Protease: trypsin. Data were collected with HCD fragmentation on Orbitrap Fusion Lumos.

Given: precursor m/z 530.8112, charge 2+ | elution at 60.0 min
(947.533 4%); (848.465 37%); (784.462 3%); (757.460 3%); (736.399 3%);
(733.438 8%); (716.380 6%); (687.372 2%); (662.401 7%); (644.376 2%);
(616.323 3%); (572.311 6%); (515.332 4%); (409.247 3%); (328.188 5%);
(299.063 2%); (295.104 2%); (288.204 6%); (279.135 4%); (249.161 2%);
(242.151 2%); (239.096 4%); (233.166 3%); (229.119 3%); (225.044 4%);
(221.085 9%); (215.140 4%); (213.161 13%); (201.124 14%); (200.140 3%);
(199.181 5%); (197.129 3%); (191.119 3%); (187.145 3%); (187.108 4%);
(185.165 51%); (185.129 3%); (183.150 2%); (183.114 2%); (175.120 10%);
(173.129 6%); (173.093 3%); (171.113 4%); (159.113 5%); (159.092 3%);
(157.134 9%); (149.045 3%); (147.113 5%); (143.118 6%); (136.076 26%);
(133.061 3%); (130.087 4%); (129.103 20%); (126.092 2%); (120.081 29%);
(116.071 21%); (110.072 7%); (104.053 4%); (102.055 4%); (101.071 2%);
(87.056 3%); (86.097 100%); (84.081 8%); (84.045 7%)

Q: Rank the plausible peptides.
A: LVDAFNLIR
Confidence: 99%
Competing matches: nothing close

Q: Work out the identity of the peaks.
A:
175.120  y1
288.204  y2
515.332  y4
662.401  y5
733.438  y6
848.465  y7
947.533  y8
213.161  b2
328.188  b3
185.165  a2
86.097  L/I immonium
87.056  N immonium
120.081  F immonium

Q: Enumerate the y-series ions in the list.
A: y1, y2, y4, y5, y6, y7 and y8.

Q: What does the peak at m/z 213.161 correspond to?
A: mz=213.161; ion=b2; description=the first 2 residues (LV), charge 1+